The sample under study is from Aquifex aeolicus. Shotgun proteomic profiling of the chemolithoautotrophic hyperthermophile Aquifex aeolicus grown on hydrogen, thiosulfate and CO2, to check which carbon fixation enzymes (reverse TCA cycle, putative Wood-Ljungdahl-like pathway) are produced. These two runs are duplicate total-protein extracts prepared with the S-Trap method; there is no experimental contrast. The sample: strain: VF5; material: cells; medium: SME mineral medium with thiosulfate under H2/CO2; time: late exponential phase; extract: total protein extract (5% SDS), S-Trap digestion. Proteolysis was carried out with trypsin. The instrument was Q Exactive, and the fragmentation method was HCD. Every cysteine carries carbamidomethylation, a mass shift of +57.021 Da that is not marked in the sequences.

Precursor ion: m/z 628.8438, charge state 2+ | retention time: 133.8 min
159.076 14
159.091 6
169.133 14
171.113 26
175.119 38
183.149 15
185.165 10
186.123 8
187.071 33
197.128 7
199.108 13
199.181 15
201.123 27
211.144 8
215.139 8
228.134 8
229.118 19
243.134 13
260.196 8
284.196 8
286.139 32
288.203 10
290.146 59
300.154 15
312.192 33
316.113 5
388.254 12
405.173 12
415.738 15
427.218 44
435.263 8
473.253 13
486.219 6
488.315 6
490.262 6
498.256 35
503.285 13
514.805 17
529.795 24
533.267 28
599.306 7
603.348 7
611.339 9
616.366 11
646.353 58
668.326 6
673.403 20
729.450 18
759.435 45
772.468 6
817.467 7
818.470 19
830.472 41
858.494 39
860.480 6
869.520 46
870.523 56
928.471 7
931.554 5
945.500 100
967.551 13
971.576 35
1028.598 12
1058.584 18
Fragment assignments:
175.119  y(1)+ +R
290.146  y(2)+ +D
405.173  y(3)+ +D
533.267  y(4)+ +K
646.353  y(5)+ +I
759.435  y(6)+ +I
830.472  y(7)+ +A
415.738  y(7)++
945.500  y(8)+ +D
473.253  y(8)++
1058.584  y(9)+ +I
529.795  y(9)++
199.108  b(2)+ +(+27.99)-GI
312.192  b(3)+ +I
427.218  b(4)+ +D
498.256  b(5)+ +A
611.339  b(6)+ +I
967.551  b(9)+ +IKD
928.471  y(8)-NH3+
171.113  a(2)+
284.196  a(3)+
159.076  int(DA-CO)
187.071  int(DA)
201.123  int(ID-CO)
229.118  int(ID)
300.154  int(IDA)
Sequence: (+27.99)-GIIDAIIKDDR
P(correct): 0.90
PTMs: formylation on the N-terminus; Molecular formula: C54H93N15O19; Calculated mass: 1255.6772 Da; Error: -3.3 ppm; Share of listed intensity explained: 58%; Cleavages seen: 9 of 10; Protein: Porin (aq_1862, O67714); Location: 40-50; Species: Aquifex aeolicus; Observed mass: 1255.673 Da